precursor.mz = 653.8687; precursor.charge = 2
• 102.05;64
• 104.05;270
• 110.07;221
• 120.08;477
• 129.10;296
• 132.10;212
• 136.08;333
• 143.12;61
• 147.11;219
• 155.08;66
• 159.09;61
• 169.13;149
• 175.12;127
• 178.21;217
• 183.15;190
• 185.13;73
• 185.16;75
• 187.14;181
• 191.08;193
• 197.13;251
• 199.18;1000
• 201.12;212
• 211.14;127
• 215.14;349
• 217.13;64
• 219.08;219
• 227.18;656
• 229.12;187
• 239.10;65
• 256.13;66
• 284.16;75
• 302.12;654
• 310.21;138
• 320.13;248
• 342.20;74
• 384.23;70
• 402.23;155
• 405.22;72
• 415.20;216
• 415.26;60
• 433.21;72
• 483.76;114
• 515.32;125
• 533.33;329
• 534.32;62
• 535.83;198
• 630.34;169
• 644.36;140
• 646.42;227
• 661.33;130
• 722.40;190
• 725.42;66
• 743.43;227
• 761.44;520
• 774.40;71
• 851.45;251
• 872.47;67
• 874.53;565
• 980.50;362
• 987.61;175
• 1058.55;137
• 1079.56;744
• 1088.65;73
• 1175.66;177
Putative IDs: {"MSTLLDIKSSVL": "almost certain, 99%"}
Modifications: none; Chemical formula: C57H103N13O19S; Calculated mass: 1305.7214 Da; Mass error: +1.1 ppm; Bonds covered: 7 of 11; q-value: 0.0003; Observed mass: 1305.723 Da; Peptide ends: one end was not made by the enzyme
Interpreted peaks: 132.10 y1, 533.33 y5, 646.42 y6, 761.44 y7, 874.53 y8, 987.61 y9, 1088.65 y10, 219.08 b2, 320.13 b3, 433.21 b4, 661.33 b6, 774.40 b7, 1175.66 b11, 515.32 y5-H2O, 743.43 y7-H2O, 535.83 y10-H2O 2+, 302.12 b3-H2O, 415.20 b4-H2O, 1058.55 b10-H2O, 191.08 a2, 405.22 a4, 342.20 int(LLD), 402.23 int(KSSV), 415.26 int(STLL), 104.05 immonium M

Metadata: Experimental condition: run type: standard; material: synthetic tryptic peptide pool. Instrument: Orbitrap Fusion ETD, HCD. Source: synthetic peptides.